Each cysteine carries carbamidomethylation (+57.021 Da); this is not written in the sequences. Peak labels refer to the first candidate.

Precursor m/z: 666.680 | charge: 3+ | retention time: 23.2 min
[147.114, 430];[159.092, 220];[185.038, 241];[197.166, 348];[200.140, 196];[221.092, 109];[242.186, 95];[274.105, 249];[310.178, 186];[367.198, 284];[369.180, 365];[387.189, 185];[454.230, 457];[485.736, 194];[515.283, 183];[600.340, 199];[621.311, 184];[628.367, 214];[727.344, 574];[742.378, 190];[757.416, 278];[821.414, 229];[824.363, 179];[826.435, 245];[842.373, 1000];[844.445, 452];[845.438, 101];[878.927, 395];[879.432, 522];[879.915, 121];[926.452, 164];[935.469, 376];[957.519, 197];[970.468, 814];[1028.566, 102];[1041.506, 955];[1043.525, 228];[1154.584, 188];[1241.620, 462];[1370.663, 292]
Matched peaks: 147.114 = y1 | 159.092 = immonium W | 200.140 = internal-AK | 221.092 = internal-GY | 242.186 = b2 | 274.105 = internal-DGT | 310.178 = y2 | 367.198 = y3 | 387.189 = internal-LDGT | 454.230 = y4 | 485.736 = y8^2 | 515.283 = b5 | 621.311 = y11^2 | 628.367 = b6 | 727.344 = y6 | 742.378 = y13^2 | 757.416 = b7 | 821.414 = y15^2 | 824.363 = y7-H2O | 826.435 = b8-H2O | 842.373 = y7 | 844.445 = b8 | 878.927 = y16^2 | 879.432 = y16^2 M+1 | 926.452 = b17^2 | 935.469 = y17^2 | 957.519 = b9 | 970.468 = y8 | 1028.566 = b10 | 1041.506 = y9 | 1154.584 = y10 | 1241.620 = y11 | 1370.663 = y12
Hits:
#1 KLDGTLESLAKN[Deamidated]SWSGYK (confidence 0.99)
Monoisotopic mass: 1997.0106 Da | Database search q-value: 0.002 | Measured neutral mass: 1997.018 Da | Residues whose order the peaks leave open: G4-T5, S13-W14

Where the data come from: Digestion protease: trypsin. Precursors were fragmented using HCD; instrument: Q Exactive HF.